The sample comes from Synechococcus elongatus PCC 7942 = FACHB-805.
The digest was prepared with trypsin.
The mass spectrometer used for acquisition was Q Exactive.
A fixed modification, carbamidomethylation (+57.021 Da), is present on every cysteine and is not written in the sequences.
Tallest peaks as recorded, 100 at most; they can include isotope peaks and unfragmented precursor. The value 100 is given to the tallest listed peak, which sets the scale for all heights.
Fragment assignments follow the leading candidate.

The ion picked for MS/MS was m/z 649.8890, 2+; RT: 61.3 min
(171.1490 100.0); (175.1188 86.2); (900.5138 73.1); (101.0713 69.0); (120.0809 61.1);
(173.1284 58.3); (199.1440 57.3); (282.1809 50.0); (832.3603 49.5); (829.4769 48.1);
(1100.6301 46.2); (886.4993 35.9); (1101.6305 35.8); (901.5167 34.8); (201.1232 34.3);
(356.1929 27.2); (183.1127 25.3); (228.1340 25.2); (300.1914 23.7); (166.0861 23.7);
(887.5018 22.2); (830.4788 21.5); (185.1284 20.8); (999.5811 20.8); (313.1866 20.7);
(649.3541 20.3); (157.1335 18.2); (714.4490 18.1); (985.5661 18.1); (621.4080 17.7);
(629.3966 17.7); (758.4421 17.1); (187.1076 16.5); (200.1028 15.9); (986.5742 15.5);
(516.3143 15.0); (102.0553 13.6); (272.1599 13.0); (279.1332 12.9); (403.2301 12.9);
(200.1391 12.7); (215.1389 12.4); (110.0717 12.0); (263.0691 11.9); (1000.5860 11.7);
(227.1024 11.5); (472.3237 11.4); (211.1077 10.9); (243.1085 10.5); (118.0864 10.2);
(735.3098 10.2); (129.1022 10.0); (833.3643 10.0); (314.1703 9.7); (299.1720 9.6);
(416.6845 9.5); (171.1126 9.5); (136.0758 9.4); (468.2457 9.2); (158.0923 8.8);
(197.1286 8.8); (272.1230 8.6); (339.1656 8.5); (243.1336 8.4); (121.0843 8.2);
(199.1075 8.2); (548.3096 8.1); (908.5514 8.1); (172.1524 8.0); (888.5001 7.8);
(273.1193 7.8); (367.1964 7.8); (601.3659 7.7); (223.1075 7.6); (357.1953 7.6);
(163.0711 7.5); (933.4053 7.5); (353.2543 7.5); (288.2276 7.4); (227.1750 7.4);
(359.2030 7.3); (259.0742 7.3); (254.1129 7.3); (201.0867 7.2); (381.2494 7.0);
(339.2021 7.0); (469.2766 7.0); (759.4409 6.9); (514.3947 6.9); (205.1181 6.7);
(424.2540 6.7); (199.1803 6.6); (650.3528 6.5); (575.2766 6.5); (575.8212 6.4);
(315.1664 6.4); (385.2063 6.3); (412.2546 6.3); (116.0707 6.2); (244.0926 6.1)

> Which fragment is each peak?
y1 +R (175.12), y3 +LD (403.23), y4 +L (516.31), y5 +L (629.40), y6 +E (758.44), y7 +A (829.48), y8 +A (900.51), y9 +V (999.58), y10 +T (1100.63), b2 +VV (199.14), b3 +T (300.19), y1-NH3 (158.09), y2-NH3 (273.12), b3-H2O (282.18), b4-H2O (381.25), a2 (171.15), int. AAE-H2O (254.11), int. AAE (272.12), int. TVA (272.16), int. AEL (314.17), int. AAEL (385.21), imm(E) (102.06), a2 M+1 (172.15), y6 M+1 (759.44), y7 M+1 (830.48), y8 M+1 (901.52), y9 M+1 (1000.59), y10 M+1 (1101.63)

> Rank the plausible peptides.
  VVTVAAELLLDR (very high)